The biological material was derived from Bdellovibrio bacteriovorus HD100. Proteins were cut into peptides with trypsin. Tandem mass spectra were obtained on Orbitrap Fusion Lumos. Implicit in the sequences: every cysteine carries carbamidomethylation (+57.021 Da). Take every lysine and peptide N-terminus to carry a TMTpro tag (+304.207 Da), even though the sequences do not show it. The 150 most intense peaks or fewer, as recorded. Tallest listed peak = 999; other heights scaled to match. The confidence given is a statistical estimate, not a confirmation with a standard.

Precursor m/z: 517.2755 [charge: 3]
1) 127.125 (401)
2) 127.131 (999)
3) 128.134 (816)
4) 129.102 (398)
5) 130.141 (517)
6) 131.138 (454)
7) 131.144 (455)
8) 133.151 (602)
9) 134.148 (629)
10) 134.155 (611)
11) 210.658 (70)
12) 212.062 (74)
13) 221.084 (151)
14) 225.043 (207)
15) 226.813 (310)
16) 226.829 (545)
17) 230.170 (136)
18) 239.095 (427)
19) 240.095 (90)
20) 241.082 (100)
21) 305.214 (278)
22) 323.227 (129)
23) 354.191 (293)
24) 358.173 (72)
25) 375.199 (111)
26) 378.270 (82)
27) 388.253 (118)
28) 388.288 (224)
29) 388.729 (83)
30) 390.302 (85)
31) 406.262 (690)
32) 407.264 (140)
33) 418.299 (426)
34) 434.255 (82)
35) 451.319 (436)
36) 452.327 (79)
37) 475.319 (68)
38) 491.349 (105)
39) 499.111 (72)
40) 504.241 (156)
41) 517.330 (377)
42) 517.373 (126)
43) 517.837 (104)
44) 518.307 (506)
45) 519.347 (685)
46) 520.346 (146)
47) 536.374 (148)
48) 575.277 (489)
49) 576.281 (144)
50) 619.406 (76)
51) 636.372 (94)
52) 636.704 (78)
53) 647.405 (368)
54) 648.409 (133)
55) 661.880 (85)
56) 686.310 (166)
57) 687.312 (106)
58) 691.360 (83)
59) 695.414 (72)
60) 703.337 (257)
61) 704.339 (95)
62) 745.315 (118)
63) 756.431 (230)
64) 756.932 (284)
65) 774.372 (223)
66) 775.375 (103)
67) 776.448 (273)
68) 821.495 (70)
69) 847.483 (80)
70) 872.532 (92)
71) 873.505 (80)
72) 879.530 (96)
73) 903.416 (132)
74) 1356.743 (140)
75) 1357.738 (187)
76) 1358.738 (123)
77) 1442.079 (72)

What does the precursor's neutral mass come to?
Multiplying (m/z − 1.00728) by 3 gives a neutral mass of 1548.805 Da.

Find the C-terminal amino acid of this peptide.
Arginine, R.

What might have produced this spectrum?
TLQEAQAEAER
How sure: 99%

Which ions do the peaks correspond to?
127.125  reporter
127.131  reporter
128.134  reporter
130.141  reporter
131.138  reporter
131.144  reporter
133.151  reporter
134.148  reporter
134.155  reporter
305.214  cleaved tag
358.173  y(3)-NH3+
375.199  y(3)+
378.270  a(1)+
406.262  b(1)+
407.264  b(1)+ isotope
491.349  a(2)+
504.241  y(4)+
519.347  b(2)+
520.346  b(2)+ isotope
575.277  y(5)+
576.281  y(5)+ isotope
619.406  a(3)+
647.405  b(3)+
648.409  b(3)+ isotope
686.310  y(6)-NH3+
687.312  y(6)-NH3+ isotope
703.337  y(6)+
704.339  y(6)+ isotope
774.372  y(7)+
775.375  y(7)+ isotope
776.448  b(4)+
847.483  b(5)+
903.416  y(8)+

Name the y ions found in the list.
y3, y4, y5, y6, y7 and y8.

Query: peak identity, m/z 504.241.
m/z 504.241 is due to y(4)+, that is, the last 4 residues (EAER), charge 1+.

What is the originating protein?
Large Ala/Glu-rich protein (Bd1169, Q6MNR9), residues 318 to 328.

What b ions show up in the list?
b1, b2, b3, b4 and b5.